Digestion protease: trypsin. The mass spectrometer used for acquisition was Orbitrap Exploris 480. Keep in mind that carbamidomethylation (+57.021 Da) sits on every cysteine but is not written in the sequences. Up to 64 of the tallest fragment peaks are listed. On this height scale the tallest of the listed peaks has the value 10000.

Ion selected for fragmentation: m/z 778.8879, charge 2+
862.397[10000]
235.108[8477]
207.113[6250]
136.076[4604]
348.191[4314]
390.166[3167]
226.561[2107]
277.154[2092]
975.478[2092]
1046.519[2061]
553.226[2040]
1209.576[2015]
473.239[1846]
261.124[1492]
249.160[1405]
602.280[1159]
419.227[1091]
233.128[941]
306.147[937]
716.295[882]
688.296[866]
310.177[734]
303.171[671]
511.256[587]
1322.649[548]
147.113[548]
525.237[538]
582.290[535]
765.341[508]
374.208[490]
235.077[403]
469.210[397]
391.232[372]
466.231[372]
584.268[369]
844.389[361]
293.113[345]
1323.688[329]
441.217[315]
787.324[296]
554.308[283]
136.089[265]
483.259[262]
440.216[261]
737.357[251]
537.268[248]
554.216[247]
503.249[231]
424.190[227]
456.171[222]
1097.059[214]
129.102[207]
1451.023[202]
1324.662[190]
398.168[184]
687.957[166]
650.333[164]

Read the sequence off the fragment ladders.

The precursor sits at m/z 778.8879 with charge 2+, so the neutral mass is 1555.761 Da.

y-ion ladder, read starting at the C-terminus, from H2O plus a proton (19.018):
y1 147.113: +128.095 = K
y2 310.177: +163.064 = Y
y3 473.239: +163.062 = Y
y4 602.280: +129.041 = E
y5 765.341: +163.061 = Y
y6 862.397: +97.056 = P
y7 975.478: +113.081 = L/I
y8 1046.519: +71.041 = A
y9 1209.576: +163.057 = Y
y10 1322.649: +113.073 = L/I
Beyond the last y ion, up to the whole peptide (MH+): 234.12 = a gap that could be A + Y, or F + S, or H + P

b series | from N-terminus | start H+ (1.007):
b2 235.108: +234.101 = a gap that could be A + Y, or F + S, or H + P
b3 348.191: +113.083 = L/I
b4 511.256: +163.065 = Y
b5 582.290: +71.034 = A

Sequence with mass gaps: [234.101 Da]LYALPYEYYK. Leu and Ile weigh the same, so both are written L.

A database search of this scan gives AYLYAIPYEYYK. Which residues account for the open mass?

234.101 Da is AY, whose residues add up to 234.100.
Peptide mass: 1555.760 Da (calculated).

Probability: 99%
Peak labels:
129.10  y1-H2O
136.08  imm(Y)
147.11  y1
207.11  a2
233.13  internal PY-CO
235.11  b2
249.16  internal YL-CO
261.12  internal PY
277.15  internal YL
293.11  internal YE
310.18  y2
348.19  b3
374.21  internal IPY
390.17  internal PYE
440.22  internal YLY
473.24  y3
483.26  a4
503.25  internal IPYE
511.26  b4
553.23  internal PYEY
582.29  b5
584.27  y4-H2O
602.28  y4
716.30  internal PYEYY
765.34  y5
844.39  y6-H2O
862.40  y6
975.48  y7
1046.52  y8
1209.58  y9
1322.65  y10